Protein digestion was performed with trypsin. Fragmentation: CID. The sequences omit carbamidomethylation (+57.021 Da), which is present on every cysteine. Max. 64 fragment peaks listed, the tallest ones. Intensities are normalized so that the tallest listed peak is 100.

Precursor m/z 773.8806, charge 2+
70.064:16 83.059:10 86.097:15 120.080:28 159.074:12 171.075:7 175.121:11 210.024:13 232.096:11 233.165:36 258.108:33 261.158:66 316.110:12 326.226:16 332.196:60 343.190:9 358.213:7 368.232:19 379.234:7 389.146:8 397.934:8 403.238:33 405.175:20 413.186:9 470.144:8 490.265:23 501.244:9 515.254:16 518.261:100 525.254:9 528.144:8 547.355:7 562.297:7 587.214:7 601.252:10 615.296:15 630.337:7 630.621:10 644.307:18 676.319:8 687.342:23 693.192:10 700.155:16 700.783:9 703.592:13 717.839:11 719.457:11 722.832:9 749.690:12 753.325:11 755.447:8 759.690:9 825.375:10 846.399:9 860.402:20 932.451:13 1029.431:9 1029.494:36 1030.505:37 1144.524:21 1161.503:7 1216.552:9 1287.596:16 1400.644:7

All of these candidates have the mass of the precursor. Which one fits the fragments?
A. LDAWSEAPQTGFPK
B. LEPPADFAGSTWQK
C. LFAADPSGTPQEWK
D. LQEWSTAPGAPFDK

Option: C; peptide: LFAADPSGTPQEWK. Ion types: b and y; matched: 1 for A, 2 for B, 11 for C and 2 for D.

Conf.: near certain
Peak annotations:
* 518.261 = b5
* 261.158 = b2
* 332.196 = b3
* 1030.505 = y9 M+1
* 233.165 = a2
* 1029.494 = y9
* 403.238 = b4
* 258.108 = internal QE
* 120.080 = imm F
* 490.265 = a5
* 687.342 = y5
* 1144.524 = y10
* 405.175 = internal FAAD
* 860.402 = b9
* 70.064 = imm P
* 515.254 = y9²⁺
* 86.097 = imm L/I
* 932.451 = y8
* 159.074 = internal GT
* 1400.644 = b13